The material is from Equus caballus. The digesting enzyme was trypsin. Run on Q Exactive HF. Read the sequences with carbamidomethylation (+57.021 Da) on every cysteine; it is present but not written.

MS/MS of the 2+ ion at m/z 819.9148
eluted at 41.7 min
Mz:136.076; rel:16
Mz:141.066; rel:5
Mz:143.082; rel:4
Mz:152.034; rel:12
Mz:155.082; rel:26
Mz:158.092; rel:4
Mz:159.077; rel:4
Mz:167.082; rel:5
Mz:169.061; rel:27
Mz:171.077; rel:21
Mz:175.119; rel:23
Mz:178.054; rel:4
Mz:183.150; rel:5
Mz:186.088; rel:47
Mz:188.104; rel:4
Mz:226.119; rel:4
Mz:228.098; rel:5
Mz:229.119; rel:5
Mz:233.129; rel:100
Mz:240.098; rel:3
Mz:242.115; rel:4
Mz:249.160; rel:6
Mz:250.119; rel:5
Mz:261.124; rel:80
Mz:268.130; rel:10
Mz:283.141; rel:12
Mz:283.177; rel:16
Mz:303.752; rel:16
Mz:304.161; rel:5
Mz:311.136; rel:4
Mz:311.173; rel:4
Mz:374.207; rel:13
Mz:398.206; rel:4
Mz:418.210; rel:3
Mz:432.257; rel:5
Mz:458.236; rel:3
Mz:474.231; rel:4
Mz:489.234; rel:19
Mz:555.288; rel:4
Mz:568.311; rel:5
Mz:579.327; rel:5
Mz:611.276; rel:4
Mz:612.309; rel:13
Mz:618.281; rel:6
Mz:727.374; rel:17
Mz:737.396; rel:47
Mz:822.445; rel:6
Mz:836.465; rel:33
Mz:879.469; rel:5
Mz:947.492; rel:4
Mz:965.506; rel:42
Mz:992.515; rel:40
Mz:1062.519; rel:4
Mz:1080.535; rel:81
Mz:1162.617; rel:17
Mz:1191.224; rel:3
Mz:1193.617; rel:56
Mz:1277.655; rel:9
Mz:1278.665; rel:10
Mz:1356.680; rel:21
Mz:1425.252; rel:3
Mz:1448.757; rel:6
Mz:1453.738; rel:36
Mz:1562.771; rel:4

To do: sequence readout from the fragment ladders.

A precursor at m/z 819.9148 with charge 2+ means a neutral mass of 1637.815 Da.

Starting from water plus a proton (19.018), the y series reads from the C-terminus:
y1 175.119: +156.101 = R
y2 304.161: +129.042 = E
y3 432.257: +128.096 = K
y4 579.327: +147.070 = F
y6 737.396: +158.069 = a mass that would fit A + S, or G + T
y7 836.465: +99.069 = V
y8 965.506: +129.041 = E
y9 1080.535: +115.029 = D
y10 1193.617: +113.082 = L/I
y11 1356.680: +163.063 = Y
y12 1453.738: +97.058 = P
How far from the last y ion to MH+? 185.08 = a mass that would fit A + N, or G + Q

b ladder, read from the N-terminal end, beginning with a proton (1.007):
b2 186.088: +185.081 = a mass that would fit A + N, or G + Q
b3 283.141: +97.053 = P

These steps get as far as {185.081}PYLDEV{158.069}FKER, leaving the gaps open. Mass does not tell L from I, so L stands for either.

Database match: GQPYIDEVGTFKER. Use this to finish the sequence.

The gap of 185.081 is GQ, calculated 185.080.
The gap of 158.069 is GT, calculated 158.069.
Peptide mass: 1637.805 Da (calculated).

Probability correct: 99%
Identified fragments:
175.119 y(1)
304.161 y(2)
432.257 y(3)
579.327 y(4)
737.396 y(6)
836.465 y(7)
965.506 y(8)
1080.535 y(9)
1193.617 y(10)
1356.680 y(11)
1453.738 y(12)
727.374 y(12)++
186.088 b(2)
283.141 b(3)
947.492 y(8)-H2O
1062.519 y(9)-H2O
169.061 b(2)-NH3
158.092 a(2)
141.066 internal GT-H2O
159.077 internal GT
226.119 internal QP
229.119 internal ID
233.129 internal PY-CO
261.124 internal PY
374.207 internal PYI
489.234 internal PYID
618.281 internal PYIDE
136.076 immonium Y